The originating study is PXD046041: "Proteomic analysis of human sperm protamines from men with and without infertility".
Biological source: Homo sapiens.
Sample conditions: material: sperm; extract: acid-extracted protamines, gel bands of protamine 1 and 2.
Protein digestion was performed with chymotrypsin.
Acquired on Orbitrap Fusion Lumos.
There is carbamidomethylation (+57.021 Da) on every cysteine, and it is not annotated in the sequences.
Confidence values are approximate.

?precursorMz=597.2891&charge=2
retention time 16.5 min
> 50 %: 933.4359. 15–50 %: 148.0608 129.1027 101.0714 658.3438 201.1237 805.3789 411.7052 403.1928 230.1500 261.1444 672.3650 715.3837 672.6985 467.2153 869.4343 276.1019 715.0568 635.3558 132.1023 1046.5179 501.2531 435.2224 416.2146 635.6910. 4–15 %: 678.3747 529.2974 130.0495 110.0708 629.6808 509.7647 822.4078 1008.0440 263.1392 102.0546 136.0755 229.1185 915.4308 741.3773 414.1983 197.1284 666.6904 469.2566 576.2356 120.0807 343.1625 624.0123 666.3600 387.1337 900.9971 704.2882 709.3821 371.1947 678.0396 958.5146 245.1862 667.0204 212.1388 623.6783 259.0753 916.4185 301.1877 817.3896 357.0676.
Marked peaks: 148.0608 is y1, 261.1444 is y2, 230.1500 is b2, 301.1877 is b3, 416.2146 is b4, 529.2974 is b5, 658.3438 is b6, 805.3789 is b7, 403.1928 is b7(2+), 933.4359 is b8, 1046.5179 is b9, 130.0495 is y1-18, 371.1947 is y3-18, 212.1388 is b2-18, 741.3773 is b7-64, 869.4343 is b8-64, 915.4308 is b8-18, 916.4185 is b8-17, 101.0714 is Imm-Q, 102.0546 is Imm-E
Proposed peptides:
1) TKADLEM[Oxidation]QIE (confident)
Mods: oxidation on M7; Chemical formula: C49H84N12O20S; Theoretical neutral mass: 1192.5646 Da; Bonds covered: 8 of 9; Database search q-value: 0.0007; From protein: Keratin, type I cytoskeletal 10 (KRT10, P13645); Position in protein: 265-274; Taxon: Homo sapiens; Specificity: one end was not made by the enzyme